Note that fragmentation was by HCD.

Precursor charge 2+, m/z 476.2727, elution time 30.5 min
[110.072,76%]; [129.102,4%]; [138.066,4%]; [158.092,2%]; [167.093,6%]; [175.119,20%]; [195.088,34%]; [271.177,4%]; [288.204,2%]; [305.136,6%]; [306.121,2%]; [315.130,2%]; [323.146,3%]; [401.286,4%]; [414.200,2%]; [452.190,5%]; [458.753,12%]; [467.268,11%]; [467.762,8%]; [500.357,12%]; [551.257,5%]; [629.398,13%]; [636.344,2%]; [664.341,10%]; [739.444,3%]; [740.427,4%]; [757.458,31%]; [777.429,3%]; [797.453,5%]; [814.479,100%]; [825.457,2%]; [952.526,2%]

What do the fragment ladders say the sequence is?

The precursor has m/z 476.2727 and charge 2+, which gives a neutral mass of 950.531 Da.

For the y series, read from the C-terminus and start from water plus a proton (19.018):
y1 175.119: +156.101 = R
y2 288.204: +113.085 = L/I
y3 401.286: +113.082 = L/I
y4 500.357: +99.071 = V
y5 629.398: +129.041 = E
y6 757.458: +128.060 = Q
y7 814.479: +57.021 = G
MH+ exceeds the last y ion by 137.06, corresponding to H

b series, N-terminal residue first, counted from a proton (1.007):
b2 195.088: +194.081 = perhaps G + H (order unknown)
b3 323.146: +128.058 = Q
b4 452.190: +129.044 = E
b5 551.257: +99.067 = V
b6 664.341: +113.084 = L/I
b7 777.429: +113.088 = L/I
From the last b ion to the whole peptide (MH+ - H2O): 156.10 = R

Peptide match HGQEVLIR; calc. mass 950.530 Da. The mass differences alone cannot distinguish L from I.

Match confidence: 0.99
Assignments: 110.072 H immonium, 158.092 y1-NH3, 167.093 a2, 175.119 y1, 195.088 b2, 271.177 y2-NH3, 288.204 y2, 305.136 b3-H2O, 306.121 b3-NH3, 315.130 internal GQE, 323.146 b3, 401.286 y3, 414.200 internal GQEV, 452.190 b4, 467.268 prec-H2O²⁺, 467.762 prec-NH3²⁺, 500.357 y4, 551.257 b5, 629.398 y5, 636.344 a6, 664.341 b6, 739.444 y6-H2O, 740.427 y6-NH3, 757.458 y6, 777.429 b7, 797.453 y7-NH3, 814.479 y7